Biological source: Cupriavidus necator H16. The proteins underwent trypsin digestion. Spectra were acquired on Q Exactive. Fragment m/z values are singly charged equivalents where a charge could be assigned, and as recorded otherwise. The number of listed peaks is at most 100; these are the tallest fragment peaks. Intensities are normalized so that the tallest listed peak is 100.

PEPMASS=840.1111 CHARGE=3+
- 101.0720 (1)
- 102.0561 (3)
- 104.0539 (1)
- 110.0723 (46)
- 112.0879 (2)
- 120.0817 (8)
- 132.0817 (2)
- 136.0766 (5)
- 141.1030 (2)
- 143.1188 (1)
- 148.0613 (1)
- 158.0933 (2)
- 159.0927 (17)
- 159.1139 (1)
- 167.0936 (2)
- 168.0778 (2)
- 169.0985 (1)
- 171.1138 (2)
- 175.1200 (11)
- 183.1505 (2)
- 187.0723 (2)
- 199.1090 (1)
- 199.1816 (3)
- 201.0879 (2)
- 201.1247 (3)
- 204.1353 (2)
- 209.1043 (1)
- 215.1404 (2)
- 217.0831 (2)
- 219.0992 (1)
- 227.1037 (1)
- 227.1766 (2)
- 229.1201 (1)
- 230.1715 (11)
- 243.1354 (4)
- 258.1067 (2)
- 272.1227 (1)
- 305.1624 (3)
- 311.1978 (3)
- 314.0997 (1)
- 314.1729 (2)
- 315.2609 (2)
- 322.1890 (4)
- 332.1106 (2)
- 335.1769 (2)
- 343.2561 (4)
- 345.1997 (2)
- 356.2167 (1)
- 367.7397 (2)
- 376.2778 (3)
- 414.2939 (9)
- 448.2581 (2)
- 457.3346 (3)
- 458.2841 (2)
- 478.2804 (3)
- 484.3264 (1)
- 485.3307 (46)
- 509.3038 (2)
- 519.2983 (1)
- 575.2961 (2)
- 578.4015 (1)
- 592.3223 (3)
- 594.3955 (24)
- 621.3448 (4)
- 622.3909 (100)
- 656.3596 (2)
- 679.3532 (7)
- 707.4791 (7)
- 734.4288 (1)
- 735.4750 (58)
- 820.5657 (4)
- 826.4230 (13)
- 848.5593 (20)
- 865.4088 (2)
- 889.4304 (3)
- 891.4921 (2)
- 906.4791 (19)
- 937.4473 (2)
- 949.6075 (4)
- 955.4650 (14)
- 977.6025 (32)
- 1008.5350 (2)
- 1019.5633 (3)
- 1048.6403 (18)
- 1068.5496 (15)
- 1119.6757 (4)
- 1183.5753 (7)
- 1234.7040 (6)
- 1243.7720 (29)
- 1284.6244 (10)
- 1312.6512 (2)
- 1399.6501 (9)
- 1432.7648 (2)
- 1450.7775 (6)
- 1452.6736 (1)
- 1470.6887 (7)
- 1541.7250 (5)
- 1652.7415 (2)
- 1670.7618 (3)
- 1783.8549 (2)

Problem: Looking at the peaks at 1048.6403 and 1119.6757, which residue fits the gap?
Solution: The residue matching the gap of 71.0354 is alanine (A), residue mass 71.0371.

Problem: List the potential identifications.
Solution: (+229.16)-IAAHLLEAADTDIEFSNGVFR 99%

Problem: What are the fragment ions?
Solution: 102.0561 -> E immonium | 110.0723 -> H immonium | 112.0879 -> R-NH3 immonium | 120.0817 -> F immonium | 158.0933 -> y1-NH3 | 175.1200 -> y1 | 187.0723 -> int AD | 199.1816 -> int LL-CO | 201.0879 -> int EA | 201.1247 -> int DI-CO | 209.1043 -> int AH | 215.1404 -> int LE-CO | 217.0831 -> int DT | 227.1766 -> int LL | 229.1201 -> int DI | 230.1715 -> intact tag | 243.1354 -> int LE | 272.1227 -> int EAA | 305.1624 -> y2-NH3 | 314.0997 -> int DTD-H2O | 314.1729 -> int LEA | 315.2609 -> a1 | 322.1890 -> y2 | 332.1106 -> int DTD | 343.2561 -> b1 | 356.2167 -> int LLE | 414.2939 -> b2 | 457.3346 -> a3 | 478.2804 -> y4 | 485.3307 -> b3 | 575.2961 -> y5-NH3 | 592.3223 -> y5 | 594.3955 -> a4 | 622.3909 -> b4 | 679.3532 -> y6 | 707.4791 -> a5 | 735.4750 -> b5 | 820.5657 -> a6 | 826.4230 -> y7 | 848.5593 -> b6 | 937.4473 -> y8-H2O | 949.6075 -> a7 | 955.4650 -> y8 | 977.6025 -> b7 | 1048.6403 -> b8 | 1068.5496 -> y9 | 1119.6757 -> b9 | 1183.5753 -> y10 | 1234.7040 -> b10 | 1284.6244 -> y11 | 1399.6501 -> y12 | 1432.7648 -> b12-H2O | 1450.7775 -> b12 | 1452.6736 -> y13-H2O | 1470.6887 -> y13 | 1541.7250 -> y14 | 1670.7618 -> y15 | 1783.8549 -> y16

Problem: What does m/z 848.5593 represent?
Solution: The peak at m/z 848.5593 is assigned to b6, which represents the first 6 residues (IAAHLL), charge 1+.

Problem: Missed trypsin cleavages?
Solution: It has none.

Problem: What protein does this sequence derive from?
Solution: Aerobic-type carbon monoxide dehydrogenase homolog, large subunit (coxL1, Q0KEI3), residues 574 to 594.